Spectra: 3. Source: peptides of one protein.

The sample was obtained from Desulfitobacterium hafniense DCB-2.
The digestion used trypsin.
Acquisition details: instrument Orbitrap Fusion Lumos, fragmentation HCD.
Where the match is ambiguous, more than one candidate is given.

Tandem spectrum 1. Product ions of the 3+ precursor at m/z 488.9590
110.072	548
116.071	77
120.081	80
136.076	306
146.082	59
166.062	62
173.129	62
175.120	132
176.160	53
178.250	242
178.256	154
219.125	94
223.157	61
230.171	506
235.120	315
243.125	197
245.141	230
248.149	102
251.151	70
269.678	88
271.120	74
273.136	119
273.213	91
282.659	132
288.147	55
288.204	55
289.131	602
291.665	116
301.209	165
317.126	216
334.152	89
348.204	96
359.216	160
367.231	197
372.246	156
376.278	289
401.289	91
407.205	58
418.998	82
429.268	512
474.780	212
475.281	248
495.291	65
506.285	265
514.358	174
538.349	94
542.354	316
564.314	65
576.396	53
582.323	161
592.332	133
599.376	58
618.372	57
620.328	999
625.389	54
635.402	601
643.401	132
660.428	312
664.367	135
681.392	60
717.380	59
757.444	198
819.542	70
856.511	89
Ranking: {"[TMT6plex]-Q[Deamidated]FNPLPHLIR": "confident"}
Fragment annotation:
110.072	548	imm(H)
116.071	77	?
120.081	80	imm(F)
136.076	306	?
146.082	59	?
166.062	62	?
173.129	62	?
175.120	132	y1
176.160	53	?
178.250	242	?
178.256	154	?
219.125	94	?
223.157	61	?
230.171	506	intact tag
235.120	315	?
243.125	197	?
245.141	230	?
248.149	102	?
251.151	70	?
269.678	88	y4²⁺
271.120	74	?
273.136	119	?
273.213	91	?
282.659	132	?
288.147	55	?
288.204	55	y2
289.131	602	?
291.665	116	?
301.209	165	?
317.126	216	?
334.152	89	?
348.204	96	internal LPH
359.216	160	b1
367.231	197	?
372.246	156	?
376.278	289	?
401.289	91	y3
407.205	58	?
418.998	82	?
429.268	512	?
474.780	212	?
475.281	248	?
495.291	65	?
506.285	265	b2
514.358	174	?
538.349	94	y4
542.354	316	?
564.314	65	?
576.396	53	?
582.323	161	?
592.332	133	a3
599.376	58	?
618.372	57	y5-NH3
620.328	999	b3
625.389	54	?
635.402	601	y5
643.401	132	?
660.428	312	?
664.367	135	?
681.392	60	?
717.380	59	b4
757.444	198	?
819.542	70	?
856.511	89	?

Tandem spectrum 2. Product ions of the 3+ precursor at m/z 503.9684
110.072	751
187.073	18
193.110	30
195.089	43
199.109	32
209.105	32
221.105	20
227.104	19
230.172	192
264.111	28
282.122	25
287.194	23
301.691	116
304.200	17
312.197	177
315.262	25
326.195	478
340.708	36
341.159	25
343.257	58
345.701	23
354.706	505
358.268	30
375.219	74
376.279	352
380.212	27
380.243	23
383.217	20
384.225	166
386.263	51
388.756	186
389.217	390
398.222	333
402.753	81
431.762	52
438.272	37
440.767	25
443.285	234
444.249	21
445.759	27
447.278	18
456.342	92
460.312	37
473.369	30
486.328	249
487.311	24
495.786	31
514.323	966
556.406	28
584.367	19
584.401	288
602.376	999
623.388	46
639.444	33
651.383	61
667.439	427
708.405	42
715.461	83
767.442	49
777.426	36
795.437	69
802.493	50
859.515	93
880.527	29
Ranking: {"[TMT6plex]-GVGAHGSLPQ[Deamidated]K[TMT6plex]": "fairly confident"}
Fragment annotation:
110.072	751	imm(H)
187.073	18	?
193.110	30	?
195.089	43	internal HG
199.109	32	internal PQ[Deamidated]-CO
209.105	32	internal AH
221.105	20	?
227.104	19	internal PQ[Deamidated]
230.172	192	intact tag
264.111	28	internal HGS-H2O
282.122	25	internal HGS
287.194	23	b1
301.691	116	y3²⁺
304.200	17	?
312.197	177	?
315.262	25	?
326.195	478	b5²⁺
340.708	36	?
341.159	25	?
343.257	58	?
345.701	23	b6-H2O²⁺
354.706	505	b6²⁺
358.268	30	a2
375.219	74	?
376.279	352	y1
380.212	27	?
380.243	23	?
383.217	20	?
384.225	166	?
386.263	51	b2
388.756	186	?
389.217	390	b7-H2O²⁺
398.222	333	b7²⁺
402.753	81	?
431.762	52	?
438.272	37	?
440.767	25	?
443.285	234	b3
444.249	21	?
445.759	27	b8-H2O²⁺
447.278	18	?
456.342	92	?
460.312	37	?
473.369	30	?
486.328	249	a4
487.311	24	y2-H2O
495.786	31	?
514.323	966	b4
556.406	28	?
584.367	19	y3-H2O
584.401	288	?
602.376	999	y3
623.388	46	a5
639.444	33	?
651.383	61	b5
667.439	427	?
708.405	42	b6
715.461	83	y4
767.442	49	a7
777.426	36	b7-H2O
795.437	69	b7
802.493	50	y5
859.515	93	y6
880.527	29	?

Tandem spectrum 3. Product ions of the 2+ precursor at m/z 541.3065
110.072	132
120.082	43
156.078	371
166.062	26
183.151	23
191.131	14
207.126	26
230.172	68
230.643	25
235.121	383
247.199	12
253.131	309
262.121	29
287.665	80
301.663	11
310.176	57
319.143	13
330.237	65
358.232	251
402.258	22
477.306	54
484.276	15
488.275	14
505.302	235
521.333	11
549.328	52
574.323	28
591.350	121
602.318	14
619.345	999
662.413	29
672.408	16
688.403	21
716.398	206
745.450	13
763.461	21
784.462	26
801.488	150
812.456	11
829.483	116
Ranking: {"[TMT6plex]-QFNPLPH": "confident"}
Fragment annotation:
110.072	132	imm(H)
120.082	43	imm(F)
156.078	371	y1
166.062	26	?
183.151	23	?
191.131	14	?
207.126	26	?
230.172	68	intact tag
230.643	25	?
235.121	383	y2-H2O
247.199	12	?
253.131	309	y2
262.121	29	internal FN
287.665	80	?
301.663	11	?
310.176	57	?
319.143	13	?
330.237	65	a1
358.232	251	b1
402.258	22	?
477.306	54	a2
484.276	15	?
488.275	14	b2-NH3
505.302	235	b2
521.333	11	?
549.328	52	?
574.323	28	?
591.350	121	a3
602.318	14	b3-NH3
619.345	999	b3
662.413	29	?
672.408	16	?
688.403	21	a4
716.398	206	b4
745.450	13	?
763.461	21	?
784.462	26	?
801.488	150	a5
812.456	11	b5-NH3
829.483	116	b5

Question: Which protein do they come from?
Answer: Dipeptidase (Dhaf_2770, B8FX75).

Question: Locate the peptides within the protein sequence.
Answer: QFNPLPH (196-202), QFNPLPHLIR (196-205), GVGAHGSLPQK (265-275).

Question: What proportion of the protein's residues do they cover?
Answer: That is 21 of 467 residues, so 4%.